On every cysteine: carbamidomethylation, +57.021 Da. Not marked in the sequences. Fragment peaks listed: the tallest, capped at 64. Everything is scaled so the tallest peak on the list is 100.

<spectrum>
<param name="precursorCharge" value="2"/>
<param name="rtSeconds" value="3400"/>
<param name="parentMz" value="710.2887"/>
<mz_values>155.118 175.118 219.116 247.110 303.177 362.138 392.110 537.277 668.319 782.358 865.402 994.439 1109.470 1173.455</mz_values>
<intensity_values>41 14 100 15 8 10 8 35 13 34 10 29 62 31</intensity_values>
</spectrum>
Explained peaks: y1 175.118, y2 303.177, y4 537.277, y5 668.319, y6 782.358, y9 1173.455, b2 247.110, b3 362.138, y8-CH4SO 994.439, y9-CH4SO 1109.470, a2 219.116, internal DEM(+15.99) 392.110
Peptide matches:
  M(+15.99)VDEM(+15.99)NMSFQR [99%]
Precursor mass error: -0.0 ppm | Residues the ladder does not order: M1-V2, E4-M5, S8-F9

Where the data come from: Digestion of the proteins employed trypsin. Tandem mass spectra were obtained on Q Exactive Plus.